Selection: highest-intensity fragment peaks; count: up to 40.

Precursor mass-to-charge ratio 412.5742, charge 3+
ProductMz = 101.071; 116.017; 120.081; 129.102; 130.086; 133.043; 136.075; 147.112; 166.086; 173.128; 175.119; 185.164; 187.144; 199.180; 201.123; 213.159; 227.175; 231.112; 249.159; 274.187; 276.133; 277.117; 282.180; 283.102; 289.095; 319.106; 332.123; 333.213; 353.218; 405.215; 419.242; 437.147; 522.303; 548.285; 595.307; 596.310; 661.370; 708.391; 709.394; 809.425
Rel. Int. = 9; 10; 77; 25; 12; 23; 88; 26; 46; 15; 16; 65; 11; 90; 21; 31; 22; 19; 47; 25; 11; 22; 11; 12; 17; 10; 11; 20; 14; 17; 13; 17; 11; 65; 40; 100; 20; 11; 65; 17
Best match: ITVLPSHVDVR
Conf.: 0.35
Could also be: ILSGLTGGSKSSK via the M+1 peak 0.10
Observed mass: 1234.701 Da
Matched peaks (top candidate): 175.119 [y1], 187.144 [a2], 274.187 [y2], 405.215 [y7^2], 522.303 [b10-H2O^2], 809.425 [y7]

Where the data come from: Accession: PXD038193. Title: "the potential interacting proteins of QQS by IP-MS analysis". Organism(s): Arabidopsis thaliana. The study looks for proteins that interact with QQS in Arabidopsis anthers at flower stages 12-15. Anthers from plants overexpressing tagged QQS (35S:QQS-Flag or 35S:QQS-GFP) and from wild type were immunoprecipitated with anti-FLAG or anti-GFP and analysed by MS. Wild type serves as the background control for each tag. Sample details: material: anthers; time: flower stage 12-15; genotype: wild type; extract: anti-FLAG immunoprecipitation. Proteolysis was carried out with trypsin. Tandem mass spectra were obtained on LTQ by means of HCD fragmentation.